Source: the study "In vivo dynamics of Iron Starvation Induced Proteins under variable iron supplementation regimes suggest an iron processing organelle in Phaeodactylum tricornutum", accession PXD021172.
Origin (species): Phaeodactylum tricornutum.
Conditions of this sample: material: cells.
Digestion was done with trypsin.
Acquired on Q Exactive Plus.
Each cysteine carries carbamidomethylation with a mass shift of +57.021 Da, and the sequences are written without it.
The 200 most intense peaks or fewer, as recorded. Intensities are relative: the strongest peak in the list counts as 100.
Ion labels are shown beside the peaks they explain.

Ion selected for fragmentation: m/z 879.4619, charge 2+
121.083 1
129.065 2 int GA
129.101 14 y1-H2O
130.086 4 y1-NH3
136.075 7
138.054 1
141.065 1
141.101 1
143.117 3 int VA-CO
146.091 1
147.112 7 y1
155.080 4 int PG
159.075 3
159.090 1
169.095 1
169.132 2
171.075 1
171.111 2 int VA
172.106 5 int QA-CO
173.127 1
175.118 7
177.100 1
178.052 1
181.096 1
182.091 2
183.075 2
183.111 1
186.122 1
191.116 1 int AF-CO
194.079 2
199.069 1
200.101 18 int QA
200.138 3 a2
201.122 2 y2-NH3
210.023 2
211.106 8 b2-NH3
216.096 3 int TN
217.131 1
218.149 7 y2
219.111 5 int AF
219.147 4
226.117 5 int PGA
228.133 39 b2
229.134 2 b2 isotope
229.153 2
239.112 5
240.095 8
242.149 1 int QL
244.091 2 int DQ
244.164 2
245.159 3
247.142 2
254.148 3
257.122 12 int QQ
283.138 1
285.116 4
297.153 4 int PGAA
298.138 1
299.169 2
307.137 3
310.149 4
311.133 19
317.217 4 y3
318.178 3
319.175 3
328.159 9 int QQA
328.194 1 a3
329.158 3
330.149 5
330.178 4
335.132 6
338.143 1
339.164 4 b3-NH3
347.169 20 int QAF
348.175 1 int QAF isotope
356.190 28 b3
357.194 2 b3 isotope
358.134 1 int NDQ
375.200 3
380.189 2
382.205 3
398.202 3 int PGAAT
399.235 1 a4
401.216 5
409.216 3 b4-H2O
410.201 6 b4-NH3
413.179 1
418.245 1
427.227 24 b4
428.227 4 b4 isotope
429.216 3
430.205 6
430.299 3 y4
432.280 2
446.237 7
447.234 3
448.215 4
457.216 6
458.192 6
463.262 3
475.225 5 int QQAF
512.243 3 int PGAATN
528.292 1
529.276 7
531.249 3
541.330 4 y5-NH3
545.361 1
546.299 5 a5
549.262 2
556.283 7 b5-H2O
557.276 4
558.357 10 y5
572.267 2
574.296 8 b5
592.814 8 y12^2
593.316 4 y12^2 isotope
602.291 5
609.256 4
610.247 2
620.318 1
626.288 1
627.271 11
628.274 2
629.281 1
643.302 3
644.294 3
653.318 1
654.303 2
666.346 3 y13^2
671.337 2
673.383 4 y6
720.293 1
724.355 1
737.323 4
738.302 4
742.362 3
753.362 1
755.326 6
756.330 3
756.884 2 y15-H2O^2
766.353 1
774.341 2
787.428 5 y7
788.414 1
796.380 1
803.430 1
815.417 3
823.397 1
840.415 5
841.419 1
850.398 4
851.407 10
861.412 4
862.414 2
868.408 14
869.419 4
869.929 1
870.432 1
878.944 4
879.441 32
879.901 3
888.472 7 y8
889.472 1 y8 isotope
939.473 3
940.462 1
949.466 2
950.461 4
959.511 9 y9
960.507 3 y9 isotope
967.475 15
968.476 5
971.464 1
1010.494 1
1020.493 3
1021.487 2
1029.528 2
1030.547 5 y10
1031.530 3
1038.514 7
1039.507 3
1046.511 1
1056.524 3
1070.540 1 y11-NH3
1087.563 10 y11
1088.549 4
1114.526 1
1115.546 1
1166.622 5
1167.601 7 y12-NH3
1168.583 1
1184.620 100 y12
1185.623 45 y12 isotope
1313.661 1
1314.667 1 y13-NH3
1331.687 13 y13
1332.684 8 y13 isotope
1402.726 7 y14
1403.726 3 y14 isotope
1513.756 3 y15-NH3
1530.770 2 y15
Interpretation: VQQAFPGAATNDQLVAK
Match confidence: secure
Calculated monoisotopic mass: 1756.9108 Da | Explained intensity: 56% | From protein: Limiting CO2-inducible protein B/C beta carbonyic anhydrase domain-containing protein (pt43233, A0A173LZ50) | Protein positions: 270-286 | Neutral mass: 1756.909 Da